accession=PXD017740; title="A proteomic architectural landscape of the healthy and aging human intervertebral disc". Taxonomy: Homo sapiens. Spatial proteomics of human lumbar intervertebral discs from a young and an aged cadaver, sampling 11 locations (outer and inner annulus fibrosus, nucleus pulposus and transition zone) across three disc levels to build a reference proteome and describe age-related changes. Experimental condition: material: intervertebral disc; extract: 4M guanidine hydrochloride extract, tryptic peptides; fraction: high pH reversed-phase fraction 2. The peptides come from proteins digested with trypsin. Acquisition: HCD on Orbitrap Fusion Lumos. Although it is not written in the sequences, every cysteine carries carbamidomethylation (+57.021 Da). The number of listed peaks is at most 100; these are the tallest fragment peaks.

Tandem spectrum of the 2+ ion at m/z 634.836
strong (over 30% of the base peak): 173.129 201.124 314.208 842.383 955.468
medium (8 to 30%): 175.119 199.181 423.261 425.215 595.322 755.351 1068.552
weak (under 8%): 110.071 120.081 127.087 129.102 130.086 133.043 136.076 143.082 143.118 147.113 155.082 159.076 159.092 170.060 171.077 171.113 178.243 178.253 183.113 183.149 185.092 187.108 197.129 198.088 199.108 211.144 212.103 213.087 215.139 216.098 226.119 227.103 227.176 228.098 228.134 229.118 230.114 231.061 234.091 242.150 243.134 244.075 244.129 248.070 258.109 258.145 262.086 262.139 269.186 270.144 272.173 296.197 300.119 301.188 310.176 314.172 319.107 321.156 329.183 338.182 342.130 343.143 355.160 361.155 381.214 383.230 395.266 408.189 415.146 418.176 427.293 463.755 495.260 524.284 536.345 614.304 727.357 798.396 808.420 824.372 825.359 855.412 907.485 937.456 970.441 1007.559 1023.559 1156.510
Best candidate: SLLISCAVSYR
Posterior probability: 99%
Modified residues: only the fixed ones | Cleavages seen: 9 of 10 | Source protein: Tenascin-X (TNXB, P22105) | Position in protein: 4177-4187 | Observed mass: 1267.657 Da | Termini: one end was not made by the enzyme
Assigned peaks:
- 842.383: y7+
- 955.468: y8+
- 201.124: b2+
- 173.129: a2+
- 314.208: b3+
- 1068.552: y9+
- 755.351: y6+
- 199.181: LL-CO internal
- 175.119: y1+
- 425.215: y3+
- 595.322: y5+
- 524.284: y4+
- 136.076: imm(Y)
- 227.176: LL internal
- 319.107: SCA internal
- 343.143: ISC-H2O internal
- 133.043: imm(C(cam))
- 258.145: AVS internal
- 338.182: y2+
- 824.372: y7-H2O+
- 296.197: b3-H2O+
- 427.293: b4+
- 937.456: y8-H2O+
- 408.189: y3-NH3+
- 418.176: SCAV internal
- 248.070: SC internal
- 143.118: AV-CO internal
- 825.359: y7-NH3+
- 361.155: ISC internal
- 187.108: VS internal
- 171.113: AV internal
- 183.113: b2-H2O+
- 321.156: y2-NH3+